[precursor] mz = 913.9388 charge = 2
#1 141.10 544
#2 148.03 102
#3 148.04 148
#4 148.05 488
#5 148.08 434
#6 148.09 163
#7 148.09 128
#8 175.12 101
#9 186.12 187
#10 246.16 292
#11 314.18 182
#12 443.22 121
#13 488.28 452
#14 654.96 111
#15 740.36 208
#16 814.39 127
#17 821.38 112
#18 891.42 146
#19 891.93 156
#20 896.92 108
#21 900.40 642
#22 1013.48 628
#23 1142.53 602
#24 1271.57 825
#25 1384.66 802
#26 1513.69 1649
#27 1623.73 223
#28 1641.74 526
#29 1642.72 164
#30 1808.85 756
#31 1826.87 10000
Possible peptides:
1. (cam)-KQELEEIC(cam)HDLEAR 0.70
2. K(cam)QELEEIC(cam)HDLEAR 0.20
Same sequence; the site is what is uncertain.
Peak identities, assuming the first:
y1 175.12
b1 186.12
y2 246.16
b2 314.18
b3 443.22
y4 488.28
y6 740.36
b6 814.39
y13^2 821.38
y7 900.40
y8 1013.48
y9 1142.53
y10 1271.57
y11 1384.66
y12 1513.69
y13-18 1623.73
y13 1641.74
p 1826.87

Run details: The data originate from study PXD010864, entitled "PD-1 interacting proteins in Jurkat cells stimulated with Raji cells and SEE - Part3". organism=Homo sapiens. Conditions of this sample: strain: Jurkat T cells with Raji B cells; material: cell lysate; extract: Strep-Tactin affinity purification of PD-1 complexes. Digested with trypsin. The experiment used Orbitrap Fusion Lumos as its mass spectrometer. The peak lists were processed by MaxQuant, which moves fragments of known charge to their 1+ m/z.